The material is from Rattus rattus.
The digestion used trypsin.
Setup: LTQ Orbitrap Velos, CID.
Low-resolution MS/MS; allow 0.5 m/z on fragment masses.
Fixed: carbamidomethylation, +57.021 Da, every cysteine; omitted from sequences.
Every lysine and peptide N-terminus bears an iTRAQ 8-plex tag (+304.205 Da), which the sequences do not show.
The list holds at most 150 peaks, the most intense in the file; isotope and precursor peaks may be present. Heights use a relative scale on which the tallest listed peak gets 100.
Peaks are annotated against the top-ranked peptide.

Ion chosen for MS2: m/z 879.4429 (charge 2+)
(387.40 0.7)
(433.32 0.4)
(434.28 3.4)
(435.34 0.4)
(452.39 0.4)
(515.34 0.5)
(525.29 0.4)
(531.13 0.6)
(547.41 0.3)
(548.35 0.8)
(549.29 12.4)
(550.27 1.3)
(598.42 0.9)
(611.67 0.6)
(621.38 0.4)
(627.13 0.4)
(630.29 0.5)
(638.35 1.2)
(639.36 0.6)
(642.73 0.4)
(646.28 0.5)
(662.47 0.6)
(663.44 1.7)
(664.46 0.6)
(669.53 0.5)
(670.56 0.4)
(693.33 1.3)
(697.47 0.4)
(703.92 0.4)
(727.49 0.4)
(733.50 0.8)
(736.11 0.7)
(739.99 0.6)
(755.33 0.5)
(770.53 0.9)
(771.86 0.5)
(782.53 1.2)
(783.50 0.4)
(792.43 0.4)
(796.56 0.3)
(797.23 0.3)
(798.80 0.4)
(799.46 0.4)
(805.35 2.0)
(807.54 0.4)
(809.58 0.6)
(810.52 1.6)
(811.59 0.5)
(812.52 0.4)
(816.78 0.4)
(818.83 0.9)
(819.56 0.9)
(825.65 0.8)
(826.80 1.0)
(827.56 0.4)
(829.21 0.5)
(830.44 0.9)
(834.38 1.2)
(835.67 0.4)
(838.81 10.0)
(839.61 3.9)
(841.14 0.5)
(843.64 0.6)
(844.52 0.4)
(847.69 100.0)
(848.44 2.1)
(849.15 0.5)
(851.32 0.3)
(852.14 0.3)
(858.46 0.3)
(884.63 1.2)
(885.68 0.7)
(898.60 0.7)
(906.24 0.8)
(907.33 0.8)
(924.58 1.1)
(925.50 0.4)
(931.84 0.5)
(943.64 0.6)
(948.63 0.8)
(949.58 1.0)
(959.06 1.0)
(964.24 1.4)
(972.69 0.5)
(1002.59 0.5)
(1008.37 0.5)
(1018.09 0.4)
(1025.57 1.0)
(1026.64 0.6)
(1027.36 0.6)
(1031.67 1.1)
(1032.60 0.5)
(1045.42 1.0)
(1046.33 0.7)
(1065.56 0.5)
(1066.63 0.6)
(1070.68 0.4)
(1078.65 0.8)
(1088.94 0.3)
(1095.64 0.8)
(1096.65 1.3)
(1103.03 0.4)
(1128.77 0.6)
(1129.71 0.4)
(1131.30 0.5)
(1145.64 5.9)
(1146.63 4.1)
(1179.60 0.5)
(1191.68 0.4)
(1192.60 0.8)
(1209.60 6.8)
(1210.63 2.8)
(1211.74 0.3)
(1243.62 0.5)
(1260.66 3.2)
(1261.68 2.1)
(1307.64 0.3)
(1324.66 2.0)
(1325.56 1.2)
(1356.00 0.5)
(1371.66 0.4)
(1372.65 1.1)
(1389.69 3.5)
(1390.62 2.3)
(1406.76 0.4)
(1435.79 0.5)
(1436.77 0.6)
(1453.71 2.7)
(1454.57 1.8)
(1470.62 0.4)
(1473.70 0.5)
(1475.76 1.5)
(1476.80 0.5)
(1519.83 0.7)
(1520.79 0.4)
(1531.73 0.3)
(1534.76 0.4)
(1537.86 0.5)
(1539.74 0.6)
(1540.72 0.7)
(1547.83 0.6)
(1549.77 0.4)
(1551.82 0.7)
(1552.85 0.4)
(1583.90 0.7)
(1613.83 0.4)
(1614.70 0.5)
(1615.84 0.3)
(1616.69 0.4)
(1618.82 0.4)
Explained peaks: 434.28 b1+, 435.34 b1+ M+1, 549.29 b2+, 550.27 b2+ M+1, 1209.60 y10+, 1210.63 y10+ M+1, 1453.71 b10-NH3+, 1454.57 b10-NH3+ M+1
Suggested sequence: EDNFNTAM[+15.9949]QVLR
Reliability: good, 90%
Alternatives: n/a
PTMs: oxidation on M8; Theoretical neutral mass: 1756.8721 Da; Intensity explained: 12%; Bond coverage: 2 of 11; Protein: Exosome RNA helicase MTR4 (Mtrex, A0A8I5ZXU0); Residues: 340-351; Precursor neutral mass: 1756.871 Da